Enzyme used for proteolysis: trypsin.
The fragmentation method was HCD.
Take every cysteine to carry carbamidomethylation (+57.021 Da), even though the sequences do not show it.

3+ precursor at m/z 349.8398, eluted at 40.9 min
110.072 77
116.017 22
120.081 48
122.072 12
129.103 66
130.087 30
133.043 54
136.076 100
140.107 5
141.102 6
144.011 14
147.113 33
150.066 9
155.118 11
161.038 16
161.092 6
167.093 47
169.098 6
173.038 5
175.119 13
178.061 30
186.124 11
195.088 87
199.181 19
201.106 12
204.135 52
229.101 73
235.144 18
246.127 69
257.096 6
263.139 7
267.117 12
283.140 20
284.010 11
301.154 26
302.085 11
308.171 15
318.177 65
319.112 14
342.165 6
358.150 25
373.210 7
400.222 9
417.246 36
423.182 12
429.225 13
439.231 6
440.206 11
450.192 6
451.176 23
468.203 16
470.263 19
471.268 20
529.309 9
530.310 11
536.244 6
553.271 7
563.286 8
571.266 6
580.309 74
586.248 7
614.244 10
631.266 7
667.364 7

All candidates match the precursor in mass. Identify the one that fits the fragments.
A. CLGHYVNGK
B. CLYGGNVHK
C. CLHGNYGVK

Choose A, CLGHYVNGK.

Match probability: 99%
Ion assignments: 136.076 imm(Y) | 195.088 internal GH | 110.072 imm(H) | 580.309 y5 | 246.127 a2 | 129.103 y1-H2O | 318.177 y3 | 133.043 a1 | 204.135 y2 | 167.093 internal GH-CO | 417.246 y4 | 147.113 y1 | 130.087 y1-NH3 | 301.154 y3-NH3 | 358.150 internal GHY | 235.144 internal YV-CO | 468.203 b4 | 308.171 internal LGH | 186.124 y2-H2O | 440.206 a4 | 400.222 y4-NH3 | 563.286 y5-NH3 | 263.139 internal YV | 631.266 b5 | 450.192 b4-H2O